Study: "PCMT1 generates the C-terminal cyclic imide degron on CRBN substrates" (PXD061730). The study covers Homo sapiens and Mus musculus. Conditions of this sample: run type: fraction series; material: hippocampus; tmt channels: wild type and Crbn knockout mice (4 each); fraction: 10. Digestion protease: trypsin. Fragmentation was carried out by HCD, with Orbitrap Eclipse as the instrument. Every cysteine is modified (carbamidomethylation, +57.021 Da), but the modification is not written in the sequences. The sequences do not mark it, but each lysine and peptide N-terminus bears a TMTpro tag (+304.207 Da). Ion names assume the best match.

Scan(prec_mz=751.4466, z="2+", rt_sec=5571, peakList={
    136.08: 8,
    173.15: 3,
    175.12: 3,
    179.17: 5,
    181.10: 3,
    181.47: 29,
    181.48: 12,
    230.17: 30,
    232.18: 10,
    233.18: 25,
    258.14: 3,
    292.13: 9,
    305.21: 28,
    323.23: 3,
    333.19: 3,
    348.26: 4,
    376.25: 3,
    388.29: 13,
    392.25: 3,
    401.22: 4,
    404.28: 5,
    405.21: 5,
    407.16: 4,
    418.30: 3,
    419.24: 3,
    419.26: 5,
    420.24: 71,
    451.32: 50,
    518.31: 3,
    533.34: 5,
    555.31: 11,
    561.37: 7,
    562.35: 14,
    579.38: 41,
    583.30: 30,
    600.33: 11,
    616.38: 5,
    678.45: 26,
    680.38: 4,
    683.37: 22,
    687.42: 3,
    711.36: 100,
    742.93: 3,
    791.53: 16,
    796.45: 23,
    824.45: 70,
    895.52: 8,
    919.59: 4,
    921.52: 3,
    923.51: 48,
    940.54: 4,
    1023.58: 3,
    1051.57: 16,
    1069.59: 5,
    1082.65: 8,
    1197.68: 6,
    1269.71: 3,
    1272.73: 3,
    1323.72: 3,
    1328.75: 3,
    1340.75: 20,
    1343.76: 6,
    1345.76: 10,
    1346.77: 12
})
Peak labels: 451.32 [y1 +K], 579.38 [y2 +Q], 678.45 [y3 +V], 791.53 [y4 +L], 919.59 [y5 +Q], 1082.65 [y6 +Y], 420.24 [b1 +D], 583.30 [b2 +Y], 711.36 [b3 +Q], 824.45 [b4 +L], 923.51 [b5 +V], 1051.57 [b6 +Q], 561.37 [y2-H2O], 562.35 [y2-NH3], 392.25 [a1], 555.31 [a2], 683.37 [a3], 796.45 [a4], 895.52 [a5], 1023.58 [a6], 742.93 [precursor-NH3^2], 292.13 [internal YQ], 405.21 [internal YQL], 136.08 [imm Y], 305.21 [cleaved tag]
Candidate: DYQLVQK, probability 99%
Elemental formula: C56[13C]14H114N12[15N]4O19; Calculated monoisotopic mass: 1500.8797 Da; Error: -0.7 ppm; Intensity explained: 69%; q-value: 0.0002; Neutral mass: 1500.879 Da; Order not fixed by the main ion series: none